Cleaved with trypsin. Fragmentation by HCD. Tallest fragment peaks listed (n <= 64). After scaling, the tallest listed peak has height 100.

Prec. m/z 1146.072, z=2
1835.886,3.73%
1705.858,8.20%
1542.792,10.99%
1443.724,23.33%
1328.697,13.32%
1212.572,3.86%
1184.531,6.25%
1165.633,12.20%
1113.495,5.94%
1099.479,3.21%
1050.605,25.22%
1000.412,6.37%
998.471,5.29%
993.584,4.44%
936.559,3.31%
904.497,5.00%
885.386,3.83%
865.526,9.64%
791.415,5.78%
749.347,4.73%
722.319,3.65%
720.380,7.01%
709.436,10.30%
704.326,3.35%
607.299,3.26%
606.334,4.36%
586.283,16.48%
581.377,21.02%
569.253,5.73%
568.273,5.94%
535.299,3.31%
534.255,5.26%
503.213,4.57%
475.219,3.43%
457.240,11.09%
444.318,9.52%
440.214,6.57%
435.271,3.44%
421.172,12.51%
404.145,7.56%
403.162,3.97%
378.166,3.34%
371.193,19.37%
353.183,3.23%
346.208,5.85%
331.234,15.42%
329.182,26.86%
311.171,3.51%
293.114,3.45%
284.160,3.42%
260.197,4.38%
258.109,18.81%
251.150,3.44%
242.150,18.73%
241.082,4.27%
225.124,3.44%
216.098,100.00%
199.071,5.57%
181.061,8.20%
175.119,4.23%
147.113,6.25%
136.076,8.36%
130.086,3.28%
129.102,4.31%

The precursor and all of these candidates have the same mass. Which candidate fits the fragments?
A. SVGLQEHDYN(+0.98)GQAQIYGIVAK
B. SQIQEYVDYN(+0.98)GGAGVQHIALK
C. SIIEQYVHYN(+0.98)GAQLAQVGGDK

SQIQEYVDYN(+0.98)GGAGVQHIALK, candidate B.

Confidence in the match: 99%
Peak assignments: 147.113 y1+; 260.197 y2+; 331.234 y3+; 444.318 y4+; 581.377 y5+; 709.436 y6+; 865.526 y8+; 936.559 y9+; 993.584 y10+; 1050.605 y11+; 1165.633 y12+; 1328.697 y13+; 1443.724 y14+; 1542.792 y15+; 1705.858 y16+; 216.098 b2+; 329.182 b3+; 457.240 b4+; 586.283 b5+; 749.347 b6+; 129.102 y1-H2O+; 130.086 y1-NH3+; 199.071 b2-NH3+; 311.171 b3-H2O+; 440.214 b4-NH3+; 568.273 b5-H2O+; 569.253 b5-NH3+; 242.150 int(QI); 251.150 int(HI); 258.109 int(QE); 293.114 int(EY); 353.183 int(IQE-H2O); 371.193 int(IQE); 378.166 int(YVD); 403.162 int(QEY-H2O); 421.172 int(QEY); 435.271 int(HIAL); 534.255 int(IQEY); 136.076 imm Y